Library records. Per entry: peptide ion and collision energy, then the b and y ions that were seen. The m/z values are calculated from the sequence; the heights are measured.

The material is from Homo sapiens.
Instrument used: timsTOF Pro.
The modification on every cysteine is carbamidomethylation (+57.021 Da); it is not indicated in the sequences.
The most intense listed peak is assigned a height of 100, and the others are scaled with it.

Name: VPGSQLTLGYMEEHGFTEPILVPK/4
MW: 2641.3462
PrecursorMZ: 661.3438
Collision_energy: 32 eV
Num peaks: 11
244.17 62 y_2
456.32 100 y_4
469.24 53 b_5
569.40 60 y_5
582.32 92 b_6
666.45 80 y_6
683.37 61 b_7
813.91 54 y_14(2+)
853.48 54 b_9
923.96 89 y_16(2+)
1016.54 60 b_10

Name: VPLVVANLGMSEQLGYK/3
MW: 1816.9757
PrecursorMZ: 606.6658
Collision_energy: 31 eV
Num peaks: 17
310.18 88 y_2
310.21 49 b_3
367.20 37 y_3
409.28 59 b_4
412.71 61 y_7(2+)
480.28 47 y_4
506.74 61 y_9(2+)
508.35 31 b_5
579.39 38 b_6
608.34 62 y_5
693.43 52 b_7
737.38 45 y_6
806.51 36 b_8
824.41 65 y_7
863.53 100 b_9
955.46 52 y_8
1012.48 14 y_9

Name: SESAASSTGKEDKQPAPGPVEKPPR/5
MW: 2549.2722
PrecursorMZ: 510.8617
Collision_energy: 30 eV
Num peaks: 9
369.22 100 y_3
488.78 82 y_9(2+)
497.32 39 y_4
572.83 68 y_11(2+)
626.36 53 y_5
822.48 92 y_7
879.50 20 y_8
976.56 22 y_9
1144.65 48 y_11

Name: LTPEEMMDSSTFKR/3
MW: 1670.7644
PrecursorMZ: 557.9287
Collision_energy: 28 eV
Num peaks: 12
363.20 67 y_6(2+)
450.28 43 y_3
551.33 55 y_4
551.75 47 y_9(2+)
616.28 67 y_10(2+)
638.36 40 y_5
680.80 55 y_11(2+)
725.39 27 y_6
729.32 100 y_12(2+)
840.42 24 y_7
971.46 12 y_8
1102.50 6 y_9